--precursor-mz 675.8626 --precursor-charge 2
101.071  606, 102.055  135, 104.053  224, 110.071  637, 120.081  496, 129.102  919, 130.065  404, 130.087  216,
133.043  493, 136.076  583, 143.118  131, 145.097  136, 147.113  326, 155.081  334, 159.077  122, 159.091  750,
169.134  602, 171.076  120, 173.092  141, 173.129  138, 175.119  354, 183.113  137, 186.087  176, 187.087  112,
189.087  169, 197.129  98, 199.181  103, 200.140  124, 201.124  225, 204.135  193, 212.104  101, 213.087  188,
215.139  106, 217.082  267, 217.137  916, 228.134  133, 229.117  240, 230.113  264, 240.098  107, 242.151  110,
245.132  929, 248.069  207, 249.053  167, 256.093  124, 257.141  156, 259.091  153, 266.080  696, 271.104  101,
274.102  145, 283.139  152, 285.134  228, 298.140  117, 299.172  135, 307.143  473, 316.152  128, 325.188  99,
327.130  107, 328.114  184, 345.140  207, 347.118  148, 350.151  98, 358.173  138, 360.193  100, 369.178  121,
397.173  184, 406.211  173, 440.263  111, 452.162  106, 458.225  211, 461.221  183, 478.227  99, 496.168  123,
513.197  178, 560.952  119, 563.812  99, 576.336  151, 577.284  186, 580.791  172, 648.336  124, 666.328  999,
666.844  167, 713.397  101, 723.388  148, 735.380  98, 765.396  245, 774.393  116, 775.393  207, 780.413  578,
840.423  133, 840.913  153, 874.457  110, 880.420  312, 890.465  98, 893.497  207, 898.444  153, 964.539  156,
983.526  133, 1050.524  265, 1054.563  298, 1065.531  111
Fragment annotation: 110.071 (immonium H); 129.102 (y1-H2O); 130.087 (y1-NH3); 147.113 (y1); 159.091 (immonium W); 201.124 (a2); 204.135 (y2); 229.117 (b2); 298.140 (b3-H2O); 316.152 (b3); 369.178 (b4-H2O); 440.263 (y4); 458.225 (b5); 666.844 (precursor-H2O^2+); 723.388 (y6); 780.413 (y7); 893.497 (y8); 964.539 (y9)
Sequence: LDSAAIGPWHVGK - very strong, 99%
Formula: C62H95N17O17
Error: +1.1 ppm
Explained intensity: 23%
Cleavages seen: 9 of 12

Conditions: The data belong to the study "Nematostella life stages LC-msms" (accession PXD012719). Organism(s): Nematostella vectensis. The digestion used trypsin. Acquisition: HCD on Q Exactive.